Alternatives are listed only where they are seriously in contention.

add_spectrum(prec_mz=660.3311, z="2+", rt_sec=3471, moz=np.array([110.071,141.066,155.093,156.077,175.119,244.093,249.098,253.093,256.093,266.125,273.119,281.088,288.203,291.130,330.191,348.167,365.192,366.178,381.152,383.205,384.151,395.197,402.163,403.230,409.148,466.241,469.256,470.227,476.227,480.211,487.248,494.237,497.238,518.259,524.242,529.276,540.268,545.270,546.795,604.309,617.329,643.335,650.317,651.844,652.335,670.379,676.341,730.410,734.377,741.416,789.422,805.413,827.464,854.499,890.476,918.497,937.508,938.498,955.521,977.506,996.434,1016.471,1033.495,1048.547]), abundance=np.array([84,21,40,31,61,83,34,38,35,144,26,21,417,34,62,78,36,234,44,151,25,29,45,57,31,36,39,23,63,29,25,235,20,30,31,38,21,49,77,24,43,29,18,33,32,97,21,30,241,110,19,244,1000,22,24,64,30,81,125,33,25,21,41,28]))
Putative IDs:
1. GTDQIAPLEM(+15.99)TK [0.90]
Molecular formula: C55H94N14O21S
Monoisotopic mass: 1318.6439 Da
Precursor error: +2.9 ppm
Intensity explained: 20%
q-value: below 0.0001
Protein: 5-methyltetrahydropteroyltriglutamate--homocysteine methyltransferase (metE, P9WK07)
Organism: Mycobacterium tuberculosis
Order not shown by the fragments: G1-Q4, P7-L8, M10-K12
Fragment ions: 805.413: y7; 734.377: y6; 741.416: y7-CH4SO; 670.379: y6-CH4SO; 918.497: y8; 402.163: b4; 256.093: b3-H2O; 524.242: y4; 395.197: y3; 384.151: b4-H2O; 854.499: y8-CH4SO; 141.066: b2-H2O; 497.238: b5-H2O
Another precursor seems to contribute: LDHQPIVDDIR/2 at m/z 660.85, with 175.119: y1; 288.203: y2; 366.178: b3; 403.230: y3; 494.237: b4; 518.259: y4; 617.329: y5; 730.410: y6; 827.464: y7; 955.521: y8; 1033.495: b9

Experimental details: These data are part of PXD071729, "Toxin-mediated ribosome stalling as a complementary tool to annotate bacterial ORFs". The biological source of the sample is Mycobacterium tuberculosis H37Rv. Enzyme: trypsin. Instrument = Orbitrap Eclipse.